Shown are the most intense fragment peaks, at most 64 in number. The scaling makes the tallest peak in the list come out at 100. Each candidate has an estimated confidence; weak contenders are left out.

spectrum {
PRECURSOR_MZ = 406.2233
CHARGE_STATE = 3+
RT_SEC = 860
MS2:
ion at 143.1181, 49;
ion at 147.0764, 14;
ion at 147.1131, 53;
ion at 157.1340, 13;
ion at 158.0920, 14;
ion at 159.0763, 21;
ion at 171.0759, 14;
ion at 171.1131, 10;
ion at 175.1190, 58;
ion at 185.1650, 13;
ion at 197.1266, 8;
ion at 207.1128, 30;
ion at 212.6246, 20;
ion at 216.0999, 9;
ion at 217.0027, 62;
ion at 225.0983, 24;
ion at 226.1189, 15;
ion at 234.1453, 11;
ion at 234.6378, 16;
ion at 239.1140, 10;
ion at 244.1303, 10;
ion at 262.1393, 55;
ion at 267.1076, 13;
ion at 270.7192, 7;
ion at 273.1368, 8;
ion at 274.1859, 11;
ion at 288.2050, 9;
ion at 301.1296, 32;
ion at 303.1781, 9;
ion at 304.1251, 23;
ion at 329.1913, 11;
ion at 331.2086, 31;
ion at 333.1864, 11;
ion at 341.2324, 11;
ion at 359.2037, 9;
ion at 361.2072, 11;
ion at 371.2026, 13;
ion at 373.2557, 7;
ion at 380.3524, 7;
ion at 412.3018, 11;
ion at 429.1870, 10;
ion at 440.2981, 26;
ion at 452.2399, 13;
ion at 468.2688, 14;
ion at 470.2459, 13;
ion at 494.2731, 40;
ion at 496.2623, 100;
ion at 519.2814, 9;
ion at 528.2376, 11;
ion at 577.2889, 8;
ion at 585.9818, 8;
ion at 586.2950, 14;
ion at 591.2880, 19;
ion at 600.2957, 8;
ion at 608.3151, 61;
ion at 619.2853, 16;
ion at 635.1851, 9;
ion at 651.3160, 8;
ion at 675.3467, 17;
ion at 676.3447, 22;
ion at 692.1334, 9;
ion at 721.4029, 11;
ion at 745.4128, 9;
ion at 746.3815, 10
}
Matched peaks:
mz,ion
158.0920,y1-NH3
175.1190,y1
274.1859,y2
331.2086,y3
359.2037,b3
361.2072,y6 2+
468.2688,a4
494.2731,y4
496.2623,b4
591.2880,y5-NH3
608.3151,y5
721.4029,y6
Best candidate: TRTHINYGVR
Reliability: very strong
Could also be: n/a
Formula: C52H85N19O15; Share of listed intensity explained: 31%; Measured neutral mass: 1215.648 Da; Cleavage: one end was not made by the enzyme

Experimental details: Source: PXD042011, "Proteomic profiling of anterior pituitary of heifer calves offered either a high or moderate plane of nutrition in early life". This one is from Bos taurus. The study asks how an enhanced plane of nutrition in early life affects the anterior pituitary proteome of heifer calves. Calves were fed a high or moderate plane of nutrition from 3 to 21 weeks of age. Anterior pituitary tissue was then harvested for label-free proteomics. Recorded for this sample: material: anterior pituitary; time: 21 weeks of age. The protease here was trypsin. Measured on Q Exactive HF (HCD).